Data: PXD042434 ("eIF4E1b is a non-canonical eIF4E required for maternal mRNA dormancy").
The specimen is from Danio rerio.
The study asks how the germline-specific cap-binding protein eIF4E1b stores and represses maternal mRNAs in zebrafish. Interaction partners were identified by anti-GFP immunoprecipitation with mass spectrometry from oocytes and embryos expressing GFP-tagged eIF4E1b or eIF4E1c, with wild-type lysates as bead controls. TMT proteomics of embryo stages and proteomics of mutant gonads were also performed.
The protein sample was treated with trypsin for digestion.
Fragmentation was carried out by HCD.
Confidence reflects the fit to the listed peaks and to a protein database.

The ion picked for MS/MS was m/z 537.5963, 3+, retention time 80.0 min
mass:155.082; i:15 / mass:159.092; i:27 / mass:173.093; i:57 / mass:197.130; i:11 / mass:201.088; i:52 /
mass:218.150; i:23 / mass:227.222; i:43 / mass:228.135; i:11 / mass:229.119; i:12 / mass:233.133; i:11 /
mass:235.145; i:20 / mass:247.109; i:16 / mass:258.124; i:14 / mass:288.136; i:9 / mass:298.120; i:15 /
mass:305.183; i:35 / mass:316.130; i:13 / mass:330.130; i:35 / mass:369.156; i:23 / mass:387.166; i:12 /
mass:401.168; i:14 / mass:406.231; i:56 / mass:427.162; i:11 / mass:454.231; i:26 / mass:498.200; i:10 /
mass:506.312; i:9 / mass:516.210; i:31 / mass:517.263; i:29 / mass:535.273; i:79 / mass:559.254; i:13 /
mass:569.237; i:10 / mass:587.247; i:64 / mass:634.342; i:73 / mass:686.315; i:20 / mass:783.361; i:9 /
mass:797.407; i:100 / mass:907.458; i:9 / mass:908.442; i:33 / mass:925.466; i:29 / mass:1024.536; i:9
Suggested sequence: AEEWAVQYVETSAK - 99%
Chemical formula: C72H107N17O25
Monoisotopic mass: 1609.7624 Da
Backbone bonds with an ion: 11 of 13
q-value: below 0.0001
Species: Danio rerio
Measured neutral mass: 1609.767 Da
Order taken from the database: A1-E2, A13-K14
Annotated peaks: 797.407 [y7], 535.273 [y5], 634.342 [y6], 587.247 [b5], 173.093 [a2], 406.231 [y4], 201.088 [b2], 305.183 [y3], 330.130 [b3], 908.442 [y8-NH3], 516.210 [b4], 517.263 [y5-H2O], 925.466 [y8], 159.092 [imm(W)], 454.231 [y8-H2O++], 369.156 [int(EWA-H2O)], 218.150 [y2], 686.315 [b6], 298.120 [int(EW-H2O)], 258.124 [int(WA)], 316.130 [int(EW)], 559.254 [a5], 229.119 [int(VE)], 387.166 [int(EWA)], 228.135 [int(VQ)], 498.200 [b4-H2O], 569.237 [b5-H2O], 288.136 [int(EW-CO)], 1024.536 [y9], 907.458 [y8-H2O]